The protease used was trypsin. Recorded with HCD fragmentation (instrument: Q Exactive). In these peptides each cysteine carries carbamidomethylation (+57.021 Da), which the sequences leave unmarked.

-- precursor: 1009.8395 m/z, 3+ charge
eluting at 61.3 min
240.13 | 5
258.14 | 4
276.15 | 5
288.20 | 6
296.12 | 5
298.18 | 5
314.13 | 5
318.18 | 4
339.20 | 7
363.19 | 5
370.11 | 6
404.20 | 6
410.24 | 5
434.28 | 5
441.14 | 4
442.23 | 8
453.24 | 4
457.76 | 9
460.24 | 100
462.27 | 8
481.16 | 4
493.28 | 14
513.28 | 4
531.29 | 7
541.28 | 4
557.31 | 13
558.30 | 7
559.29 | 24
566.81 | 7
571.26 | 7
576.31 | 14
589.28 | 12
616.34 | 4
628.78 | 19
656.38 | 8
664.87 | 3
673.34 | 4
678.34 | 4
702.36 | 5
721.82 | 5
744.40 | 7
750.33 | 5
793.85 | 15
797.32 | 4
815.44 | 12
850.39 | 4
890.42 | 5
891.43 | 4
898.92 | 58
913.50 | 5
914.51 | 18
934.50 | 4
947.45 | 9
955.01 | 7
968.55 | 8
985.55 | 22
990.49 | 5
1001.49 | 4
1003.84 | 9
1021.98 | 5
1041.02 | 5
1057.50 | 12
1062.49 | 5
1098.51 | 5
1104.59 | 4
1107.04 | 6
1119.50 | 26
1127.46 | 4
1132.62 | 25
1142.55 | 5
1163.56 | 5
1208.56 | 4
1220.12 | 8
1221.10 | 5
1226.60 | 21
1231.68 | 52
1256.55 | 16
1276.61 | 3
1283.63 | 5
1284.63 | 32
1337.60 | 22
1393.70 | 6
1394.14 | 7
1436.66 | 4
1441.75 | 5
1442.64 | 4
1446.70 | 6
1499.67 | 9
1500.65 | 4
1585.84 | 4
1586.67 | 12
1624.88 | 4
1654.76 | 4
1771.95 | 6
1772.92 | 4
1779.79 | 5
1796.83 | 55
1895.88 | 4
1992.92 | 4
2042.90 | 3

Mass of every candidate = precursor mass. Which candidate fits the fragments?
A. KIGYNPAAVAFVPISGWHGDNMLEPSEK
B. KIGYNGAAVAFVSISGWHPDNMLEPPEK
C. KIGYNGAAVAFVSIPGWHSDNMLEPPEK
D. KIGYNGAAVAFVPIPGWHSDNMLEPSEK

Selected: A, KIGYNPAAVAFVPISGWHGDNMLEPSEK. For the b and y ions, the match counts are 45 for A, 5 for B, 5 for C and 15 for D.

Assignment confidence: 99%
Ions assigned: 276.15 y2 +EK, 363.19 y3 +S, 460.24 y4 +P, 589.28 y5 +E, 702.36 y6 +L, 947.45 y8 +NM, 1062.49 y9 +D, 1119.50 y10 +G, 1256.55 y11 +H, 628.78 y11^2, 1442.64 y12 +W, 721.82 y12^2, 1499.67 y13 +G, 750.33 y13^2, 1586.67 y14 +S, 793.85 y14^2, 850.39 y15^2 +I, 1796.83 y16 +P, 898.92 y16^2, 1895.88 y17 +V, 1021.98 y18^2 +F, 1057.50 y19^2 +A, 1107.04 y20^2 +V, 1142.55 y21^2 +A, 1226.60 y23^2 +PA, 1283.63 y24^2 +N, 462.27 b4, 576.31 b5 +N, 744.40 b7 +PA, 815.44 b8 +A, 914.51 b9 +V, 457.76 b9^2, 985.55 b10 +A, 493.28 b10^2, 1132.62 b11 +F, 566.81 b11^2, 1231.68 b12 +V, 616.34 b12^2, 664.87 b13^2 +P, 1771.95 b17, 955.01 b18^2 +H, 1041.02 b20^2 +GD, 1163.56 b22^2 +NM, 1220.12 b23^2 +L, 1284.63 b24^2 +E, 258.14 y2-H2O, 442.23 y4-H2O, 571.26 y5-H2O, 1779.79 y16-NH3, 1098.51 y20-NH3^2, 558.30 b5-H2O, 559.29 b5-NH3, 434.28 a4, 1003.84 p-H2O^3, 240.13 PAA internal, 296.12 EPS-H2O internal, 298.18 PIS internal, 314.13 EPS internal, 318.18 VAF internal, 339.20 PAAV internal, 410.24 PAAVA internal, 541.28 PISGW internal, 557.31 PAAVAF internal, 678.34 PISGWH internal